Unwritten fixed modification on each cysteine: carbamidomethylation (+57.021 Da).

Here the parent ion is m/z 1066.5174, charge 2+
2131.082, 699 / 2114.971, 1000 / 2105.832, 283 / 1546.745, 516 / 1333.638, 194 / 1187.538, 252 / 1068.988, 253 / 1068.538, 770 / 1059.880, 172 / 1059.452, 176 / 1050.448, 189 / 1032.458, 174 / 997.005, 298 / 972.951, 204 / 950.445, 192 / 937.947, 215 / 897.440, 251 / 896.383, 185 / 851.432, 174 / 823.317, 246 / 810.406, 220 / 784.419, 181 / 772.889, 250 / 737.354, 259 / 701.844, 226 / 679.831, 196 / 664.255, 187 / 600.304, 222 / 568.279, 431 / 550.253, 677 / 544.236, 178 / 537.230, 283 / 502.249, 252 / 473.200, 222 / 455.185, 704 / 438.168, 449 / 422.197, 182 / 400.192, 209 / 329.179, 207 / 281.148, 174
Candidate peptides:
* QEQSLPIDENQLSLEM(ox)NK (confidence 90%)
PTMs: oxidation on M16
Chemical formula: C88H146N24O35S
Error: +4.7 ppm
Intensity explained: 23%
Bonds covered: 5 of 17
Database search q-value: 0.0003
From protein: Neprilysin (Mme, Q61391)
Organism: Mus musculus
What each peak is: 329.179 QSL internal, 455.185 b4-H2O, 473.200 b4, 537.230 y4, 568.279 b5-H2O, 737.354 y6, 937.947 y16++, 1546.745 y13

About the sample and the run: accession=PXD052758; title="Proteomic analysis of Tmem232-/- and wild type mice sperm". The biological material was derived from Mus musculus. Experimental condition: material: sperm from caudal epididymis; time: 8 weeks old; multiplexed genotypes: Tmem232 knockout and wild type. The digestion used trypsin. Data were collected on timsTOF Pro. Processing: isotope clusters collapsed and converted to charge 1; other peaks left as measured.